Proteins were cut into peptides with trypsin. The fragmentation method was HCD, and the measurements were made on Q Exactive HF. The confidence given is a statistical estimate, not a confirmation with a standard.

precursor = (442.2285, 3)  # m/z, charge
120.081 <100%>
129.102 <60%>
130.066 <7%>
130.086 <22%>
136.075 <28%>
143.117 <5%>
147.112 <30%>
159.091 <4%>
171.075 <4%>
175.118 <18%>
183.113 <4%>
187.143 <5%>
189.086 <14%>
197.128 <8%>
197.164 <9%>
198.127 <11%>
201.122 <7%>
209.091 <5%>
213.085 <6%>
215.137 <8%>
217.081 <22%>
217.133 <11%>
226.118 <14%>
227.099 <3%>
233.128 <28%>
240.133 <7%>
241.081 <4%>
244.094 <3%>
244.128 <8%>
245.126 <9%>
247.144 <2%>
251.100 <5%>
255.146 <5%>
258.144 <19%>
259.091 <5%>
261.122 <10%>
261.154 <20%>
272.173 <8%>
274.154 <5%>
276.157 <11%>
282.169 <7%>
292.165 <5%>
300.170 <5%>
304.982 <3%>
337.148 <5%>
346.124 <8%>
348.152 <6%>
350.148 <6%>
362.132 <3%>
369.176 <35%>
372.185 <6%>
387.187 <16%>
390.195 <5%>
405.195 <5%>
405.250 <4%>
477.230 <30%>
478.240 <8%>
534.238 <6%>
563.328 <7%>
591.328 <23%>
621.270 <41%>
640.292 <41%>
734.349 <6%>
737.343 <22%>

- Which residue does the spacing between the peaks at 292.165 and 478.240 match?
  A residue mass of 186.079, that of tryptophan (W), matches the observed gap of 186.075.

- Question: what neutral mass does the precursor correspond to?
  The calculation (m/z − 1.00728) × 3 returns 1323.664 Da.

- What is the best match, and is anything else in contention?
  KYWLISEEEK (confidence 99%)

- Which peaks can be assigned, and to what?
  y1-H2O (129.102), y5 (621.270), y1 (147.112), Y immonium (136.075), b4 (591.328), y1-NH3 (130.086), y2-H2O (258.144), y3-H2O (387.187), y2 (276.157), internal SEE (346.124), b3 (478.240), y2-NH3++ (130.066), a4 (563.328), y6 (734.349), y4 (534.238), b2-H2O (274.154), y3 (405.195), b2 (292.165), W immonium (159.091)